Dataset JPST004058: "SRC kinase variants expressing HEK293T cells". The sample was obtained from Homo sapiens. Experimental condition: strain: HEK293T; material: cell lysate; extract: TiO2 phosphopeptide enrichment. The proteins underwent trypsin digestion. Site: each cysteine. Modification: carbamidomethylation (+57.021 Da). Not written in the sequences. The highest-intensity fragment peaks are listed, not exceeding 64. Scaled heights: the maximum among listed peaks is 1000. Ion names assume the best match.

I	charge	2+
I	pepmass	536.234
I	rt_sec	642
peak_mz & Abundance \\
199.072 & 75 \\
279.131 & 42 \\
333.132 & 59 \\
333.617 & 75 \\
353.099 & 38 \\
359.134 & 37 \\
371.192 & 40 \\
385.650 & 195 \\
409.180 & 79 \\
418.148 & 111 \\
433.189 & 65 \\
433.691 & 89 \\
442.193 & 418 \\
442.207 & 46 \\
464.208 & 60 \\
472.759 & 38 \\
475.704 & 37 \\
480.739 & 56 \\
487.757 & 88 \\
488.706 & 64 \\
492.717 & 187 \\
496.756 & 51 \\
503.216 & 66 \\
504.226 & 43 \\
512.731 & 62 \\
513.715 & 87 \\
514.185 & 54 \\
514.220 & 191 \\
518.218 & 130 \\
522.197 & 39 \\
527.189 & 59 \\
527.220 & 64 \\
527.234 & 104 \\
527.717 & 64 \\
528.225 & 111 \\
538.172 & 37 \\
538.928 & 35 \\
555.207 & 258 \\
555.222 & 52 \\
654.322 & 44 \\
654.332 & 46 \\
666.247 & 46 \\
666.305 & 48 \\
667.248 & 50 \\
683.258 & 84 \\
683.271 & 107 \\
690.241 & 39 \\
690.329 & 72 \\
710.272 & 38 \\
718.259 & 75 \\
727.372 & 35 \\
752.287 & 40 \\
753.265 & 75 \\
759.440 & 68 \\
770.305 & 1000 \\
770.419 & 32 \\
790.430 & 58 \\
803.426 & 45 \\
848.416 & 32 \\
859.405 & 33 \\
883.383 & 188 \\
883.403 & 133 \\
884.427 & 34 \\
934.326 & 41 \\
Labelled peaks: b4-H2O (371.192), y5²⁺ (385.650), y2 (418.148), y6-H2O²⁺ (433.189), y6²⁺ (442.193), y7²⁺ (492.717), precursor-H2O²⁺ (527.234), precursor-NH3²⁺ (527.717), y3-NH3 (538.172), y3 (555.207), b6 (654.322), y4-NH3 (666.247), y4 (683.271), y5-H2O (752.287), y5-NH3 (753.265), y5 (770.305), y6 (883.383)
Matches:
1. STLSQHY[Phospho]R [0.99]
Mods: phosphorylation on Y7
Chemical formula: C42H67N14O17P
Calculated mass: 1070.4546 Da
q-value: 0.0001